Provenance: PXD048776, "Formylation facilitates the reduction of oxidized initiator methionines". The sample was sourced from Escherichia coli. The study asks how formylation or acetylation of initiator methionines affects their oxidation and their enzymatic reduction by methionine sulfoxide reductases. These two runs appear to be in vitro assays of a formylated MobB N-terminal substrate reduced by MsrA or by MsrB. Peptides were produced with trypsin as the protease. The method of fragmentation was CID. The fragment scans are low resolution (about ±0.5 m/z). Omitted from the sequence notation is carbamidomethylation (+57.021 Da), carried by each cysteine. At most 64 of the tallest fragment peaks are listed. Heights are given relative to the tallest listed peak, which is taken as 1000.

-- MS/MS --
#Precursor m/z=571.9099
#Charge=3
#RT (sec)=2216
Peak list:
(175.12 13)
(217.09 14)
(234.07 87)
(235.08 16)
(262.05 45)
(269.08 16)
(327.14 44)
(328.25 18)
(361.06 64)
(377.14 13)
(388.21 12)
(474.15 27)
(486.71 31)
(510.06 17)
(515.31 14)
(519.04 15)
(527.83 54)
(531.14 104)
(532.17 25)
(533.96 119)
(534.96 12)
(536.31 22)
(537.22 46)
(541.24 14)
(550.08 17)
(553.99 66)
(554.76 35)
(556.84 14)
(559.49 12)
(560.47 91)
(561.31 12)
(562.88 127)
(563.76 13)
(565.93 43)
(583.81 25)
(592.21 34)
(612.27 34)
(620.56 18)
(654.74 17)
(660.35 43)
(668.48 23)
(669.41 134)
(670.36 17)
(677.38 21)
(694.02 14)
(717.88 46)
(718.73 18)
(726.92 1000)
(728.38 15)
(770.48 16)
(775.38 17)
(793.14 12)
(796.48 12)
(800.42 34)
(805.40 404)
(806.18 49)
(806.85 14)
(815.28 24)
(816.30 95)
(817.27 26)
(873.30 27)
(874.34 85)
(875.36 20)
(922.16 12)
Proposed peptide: NFDNM(diox)REDEGLADR
Confidence: 85%
Precursor mass error: +1.1 ppm | Backbone bonds with an ion: 5 of 13 | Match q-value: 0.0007 | Organism: Escherichia coli | Precursor neutral mass: 1712.708 Da | Order not shown by the fragments: N4-E9, G10-L11, A12-R14
Identified fragments: y3 361.06; y5 531.14; y11++ 669.41; y12++ 726.92; y13++ 800.42; y13+++ 533.96; b2 262.05; b9++ 592.21; b11++ 677.38; a2 234.07; y5 13C 532.17